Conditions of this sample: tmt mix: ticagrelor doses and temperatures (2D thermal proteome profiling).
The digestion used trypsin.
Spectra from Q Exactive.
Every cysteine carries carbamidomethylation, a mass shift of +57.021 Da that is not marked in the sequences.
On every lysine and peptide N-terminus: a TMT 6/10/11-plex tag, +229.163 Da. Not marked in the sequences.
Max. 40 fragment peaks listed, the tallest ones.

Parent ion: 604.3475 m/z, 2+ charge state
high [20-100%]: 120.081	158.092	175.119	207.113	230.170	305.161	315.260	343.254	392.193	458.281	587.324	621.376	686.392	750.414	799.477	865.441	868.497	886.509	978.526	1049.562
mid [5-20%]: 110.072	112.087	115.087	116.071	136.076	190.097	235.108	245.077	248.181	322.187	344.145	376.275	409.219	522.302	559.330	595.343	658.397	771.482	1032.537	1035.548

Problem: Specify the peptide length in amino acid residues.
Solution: 8 amino acid residues.

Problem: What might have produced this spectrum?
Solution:
  IDEVLSFR (near certain, 99%)

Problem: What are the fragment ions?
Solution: imm R-NH3 at 112.087, imm F at 120.081, y1-NH3 at 158.092, y1 at 175.119, int SF-CO at 207.113, intact tag at 230.170, int SF at 235.108, int DE at 245.077, y2-NH3 at 305.161, a1 at 315.260, y2 at 322.187, b1 at 343.254, int DEV at 344.145, y3-NH3 at 392.193, y3 at 409.219, b2 at 458.281, y4 at 522.302, a3 at 559.330, b3 at 587.324, precursor-H2O(2+) at 595.343, y5 at 621.376, a4 at 658.397, b4 at 686.392, y6 at 750.414, a5 at 771.482, b5 at 799.477, y7 at 865.441, b6-H2O at 868.497, b6 at 886.509

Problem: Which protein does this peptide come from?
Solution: Transposase (NCTC6133_03326, A0A380DWX2), residues 67 to 74; the same sequence is also encoded elsewhere (other genes: 5).